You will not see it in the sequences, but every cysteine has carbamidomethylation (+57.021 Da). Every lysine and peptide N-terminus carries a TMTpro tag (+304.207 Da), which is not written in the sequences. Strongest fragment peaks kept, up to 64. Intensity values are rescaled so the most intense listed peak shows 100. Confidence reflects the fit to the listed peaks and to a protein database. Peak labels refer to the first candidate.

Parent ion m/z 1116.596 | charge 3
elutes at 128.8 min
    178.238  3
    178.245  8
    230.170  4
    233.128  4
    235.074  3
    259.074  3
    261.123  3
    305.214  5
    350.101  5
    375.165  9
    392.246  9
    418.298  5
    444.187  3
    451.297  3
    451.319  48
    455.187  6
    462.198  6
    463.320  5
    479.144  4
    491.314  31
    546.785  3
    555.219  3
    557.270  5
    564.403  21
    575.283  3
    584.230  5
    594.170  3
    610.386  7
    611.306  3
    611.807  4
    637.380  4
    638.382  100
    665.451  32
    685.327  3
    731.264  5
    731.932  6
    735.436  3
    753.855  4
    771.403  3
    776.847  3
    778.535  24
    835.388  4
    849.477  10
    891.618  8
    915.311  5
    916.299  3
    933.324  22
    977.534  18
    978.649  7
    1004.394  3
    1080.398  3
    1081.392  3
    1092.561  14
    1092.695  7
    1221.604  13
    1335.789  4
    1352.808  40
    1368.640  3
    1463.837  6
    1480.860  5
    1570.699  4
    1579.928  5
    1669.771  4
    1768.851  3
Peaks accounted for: 233.128 internal PY-CO | 235.074 internal M[Oxidation]S | 261.123 internal PY | 305.214 tag ion | 350.101 internal M[Oxidation]SD | 375.165 internal PYN | 392.246 b1 | 451.319 y1 | 455.187 internal PNQD | 462.198 internal PYNS | 463.320 a2 | 479.144 internal DEM[Oxidation]S | 491.314 b2 | 564.403 y2 | 575.283 internal PYNSL | 584.230 internal PNQDE | 610.386 a3 | 638.382 b3 | 665.451 y3 | 731.264 internal PNQDEM[Oxidation] | 731.932 y10-H2O++ | 735.436 b4 | 778.535 y4 | 849.477 b5 | 891.618 y5 | 977.534 b6 | 978.649 y6 | 1092.561 b7 | 1092.695 y7 | 1221.604 b8 | 1335.789 y9-NH3 | 1352.808 y9 | 1368.640 b9 | 1463.837 y10-NH3 | 1480.860 y10 | 1570.699 b11 | 1579.928 y11 | 1669.771 b12
Leading candidate: SVFPNQDEM[Oxidation]SDVVVQPYNSLLTLK, 0.99
Modifications: oxidation on M9; Bonds covered: 21 of 23; Observed mass: 3346.766 Da; Order not fixed by the main ion series: S10-D11, P16-Y17

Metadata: Source species: Homo sapiens. The sample: strain: GSC456; material: glioblastoma stem cells; health: glioblastoma; fraction: 04. The digest was prepared with trypsin. Fragmentation was carried out by HCD, with Orbitrap Fusion Lumos as the instrument.